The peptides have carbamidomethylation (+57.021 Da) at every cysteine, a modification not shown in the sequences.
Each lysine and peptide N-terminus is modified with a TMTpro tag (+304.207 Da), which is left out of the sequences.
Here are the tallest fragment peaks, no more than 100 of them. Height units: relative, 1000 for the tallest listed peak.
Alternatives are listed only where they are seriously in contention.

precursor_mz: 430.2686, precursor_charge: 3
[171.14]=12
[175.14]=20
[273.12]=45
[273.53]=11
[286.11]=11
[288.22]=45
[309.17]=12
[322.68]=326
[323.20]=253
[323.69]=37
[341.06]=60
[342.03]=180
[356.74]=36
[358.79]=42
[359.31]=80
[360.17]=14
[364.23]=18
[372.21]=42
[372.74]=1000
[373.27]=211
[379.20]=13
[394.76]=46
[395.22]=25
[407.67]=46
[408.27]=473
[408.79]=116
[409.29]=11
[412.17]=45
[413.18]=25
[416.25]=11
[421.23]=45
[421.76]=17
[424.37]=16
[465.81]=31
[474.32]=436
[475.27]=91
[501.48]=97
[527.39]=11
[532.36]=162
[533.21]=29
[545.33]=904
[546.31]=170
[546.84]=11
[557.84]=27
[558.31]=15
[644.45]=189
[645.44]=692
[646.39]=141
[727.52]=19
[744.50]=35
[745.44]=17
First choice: GLGLVADALR
Chance of being right: 0.99
Mods: only the fixed ones
Precursor error: +0.3 ppm
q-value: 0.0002
Species: Streptomyces formicae
Order not shown by the fragments: G1-L2
Peak annotations: 273.12 y_5 2+, 288.22 y_2, 322.68 y_6 2+, 359.31 y_3, 360.17 y_3 isotope, 372.74 b_5 2+, 407.67 y_8 2+, 465.81 b_7 2+, 474.32 y_4, 501.48 b_8 2+, 532.36 b_3, 533.21 b_3 isotope, 545.33 y_5, 546.31 y_5 isotope, 557.84 b_9 2+, 644.45 y_6, 645.44 b_4, 646.39 b_4 isotope, 744.50 b_5, 745.44 b_5 isotope

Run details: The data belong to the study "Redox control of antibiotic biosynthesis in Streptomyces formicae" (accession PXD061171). The sample analysed here came from Streptomyces formicae. Recorded for this sample: material: whole-cell biomass; medium: SFM agar; time: 5 days growth. The sample was digested using trypsin. MS instrument: Orbitrap Eclipse | fragmentation: CID. MS2 resolution: low (0.5 m/z tolerance).